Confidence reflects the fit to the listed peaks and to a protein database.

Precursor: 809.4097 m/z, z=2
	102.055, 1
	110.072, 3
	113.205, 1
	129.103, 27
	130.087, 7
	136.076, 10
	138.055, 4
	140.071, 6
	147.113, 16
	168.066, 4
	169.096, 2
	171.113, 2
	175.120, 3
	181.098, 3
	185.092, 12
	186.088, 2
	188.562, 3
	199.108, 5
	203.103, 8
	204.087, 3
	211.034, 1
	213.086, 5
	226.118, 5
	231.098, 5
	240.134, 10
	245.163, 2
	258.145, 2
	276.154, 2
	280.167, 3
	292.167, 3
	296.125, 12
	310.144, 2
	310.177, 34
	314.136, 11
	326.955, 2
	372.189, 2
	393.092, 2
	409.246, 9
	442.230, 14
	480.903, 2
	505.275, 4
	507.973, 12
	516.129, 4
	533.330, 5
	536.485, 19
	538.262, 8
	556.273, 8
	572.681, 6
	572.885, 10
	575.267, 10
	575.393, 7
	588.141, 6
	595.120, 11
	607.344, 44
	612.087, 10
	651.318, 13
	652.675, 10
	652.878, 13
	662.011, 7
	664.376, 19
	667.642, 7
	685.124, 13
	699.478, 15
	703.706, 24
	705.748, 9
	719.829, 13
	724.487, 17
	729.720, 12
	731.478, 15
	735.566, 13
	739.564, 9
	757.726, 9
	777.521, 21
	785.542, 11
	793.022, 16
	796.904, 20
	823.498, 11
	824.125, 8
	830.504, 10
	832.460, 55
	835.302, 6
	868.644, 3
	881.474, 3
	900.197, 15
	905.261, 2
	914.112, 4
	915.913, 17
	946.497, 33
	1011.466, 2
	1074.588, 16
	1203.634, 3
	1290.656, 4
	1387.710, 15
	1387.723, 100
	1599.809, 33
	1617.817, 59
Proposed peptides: {"ETPSEKNPQPTVYK": "99%"}
Calculated monoisotopic mass: 1616.8046 Da; Precursor error: +0.2 ppm; Backbone bonds with an ion: 10 of 13; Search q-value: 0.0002; Protein match: 60S ribosomal protein L18a (Tb10.70.3510, Q382C4); Residues: 15-28; Observed mass: 1616.805 Da
Fragment matches:
  102.055 a1
  129.103 y1-H2O
  130.087 y1-NH3
  136.076 Y immonium
  147.113 y1
  203.103 a2
  213.086 b2-H2O
  231.098 b2
  292.167 y2-H2O
  296.125 int(PSE-H2O)
  310.144 b3-H2O
  310.177 y2
  314.136 int(PSE)
  372.189 int(EKN)
  409.246 y3
  442.230 int(PSEK)
  556.273 int(PSEKN)
  607.344 y5
  832.460 y7
  946.497 y8
  1011.466 b9
  1074.588 y9
  1203.634 y10
  1290.656 y11
  1387.723 y12
  1617.817 precursor

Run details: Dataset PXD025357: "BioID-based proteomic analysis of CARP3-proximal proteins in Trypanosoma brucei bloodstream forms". Sample source (organism): Trypanosoma brucei. Sample conditions: material: cells; time: bloodstream form. Protease: trypsin. Instrument: Q Exactive. Note that fragments of known charge are reported as if singly charged.